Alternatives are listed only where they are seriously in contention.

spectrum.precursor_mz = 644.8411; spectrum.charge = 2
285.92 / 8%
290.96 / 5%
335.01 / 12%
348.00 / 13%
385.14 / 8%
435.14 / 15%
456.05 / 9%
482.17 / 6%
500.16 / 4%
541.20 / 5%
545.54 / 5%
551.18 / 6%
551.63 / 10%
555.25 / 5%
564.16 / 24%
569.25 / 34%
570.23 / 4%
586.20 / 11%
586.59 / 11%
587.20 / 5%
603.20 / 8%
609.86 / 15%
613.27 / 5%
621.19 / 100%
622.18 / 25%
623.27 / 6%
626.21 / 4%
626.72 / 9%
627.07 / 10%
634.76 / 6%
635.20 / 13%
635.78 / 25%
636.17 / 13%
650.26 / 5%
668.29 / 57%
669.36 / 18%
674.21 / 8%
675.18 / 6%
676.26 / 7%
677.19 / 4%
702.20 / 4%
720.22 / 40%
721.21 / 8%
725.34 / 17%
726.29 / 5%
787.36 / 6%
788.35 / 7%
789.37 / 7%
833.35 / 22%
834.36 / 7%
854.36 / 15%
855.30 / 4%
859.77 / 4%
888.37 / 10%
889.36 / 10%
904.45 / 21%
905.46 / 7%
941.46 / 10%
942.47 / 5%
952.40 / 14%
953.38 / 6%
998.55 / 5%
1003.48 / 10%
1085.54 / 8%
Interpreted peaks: {"b(3)": 285.92, "y(3)": 290.96, "y(4)": 348.00, "b(4)": 385.14, "y(5)": 435.14, "b(5)": 456.05, "a(6)": 541.20, "b(6)-H2O": 551.18, "y(12)(2+)": 551.63, "y(6)": 564.16, "b(6)": 569.25, "b(6) 13C": 570.23, "y(7)-H2O": 603.20, "y(7)": 621.19, "y(7) 13C": 622.18, "precursor-H2O(2+)": 635.78, "b(7)-H2O": 650.26, "b(7)": 668.29, "b(7) 13C": 669.36, "y(8)-H2O": 702.20, "y(8)": 720.22, "y(8) 13C": 721.21, "b(8)": 725.34, "b(8) 13C": 726.29, "y(9)": 833.35, "y(9) 13C": 834.36, "b(9)": 854.36, "b(9) 13C": 855.30, "y(10)": 904.45, "y(10) 13C": 905.46, "b(10)": 941.46, "b(10) 13C": 942.47, "b(11)": 998.55, "y(11)": 1003.48}
Rank 1: GEVVALVGESGSGK, 0.99
Theoretical neutral mass: 1287.6670 Da; Mass error: +0.5 ppm; Explained intensity: 70%; Bonds covered: 10 of 13

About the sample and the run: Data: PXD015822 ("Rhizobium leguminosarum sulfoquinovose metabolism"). The sample was taken from Rhizobium cf. leguminosarum. The study examines how Rhizobium leguminosarum metabolises sulfoquinovose by comparing whole-cell proteomes of cultures grown with and without sulfoquinovose. Five biological replicates per growth condition were analysed by label-free quantification. Sample details: material: whole cell lysate; treatment: sulfoquinovose. Enzyme used for proteolysis: trypsin. Acquisition details: instrument LTQ Orbitrap Elite, fragmentation CID. The fragment scans are low resolution (about ±0.5 m/z).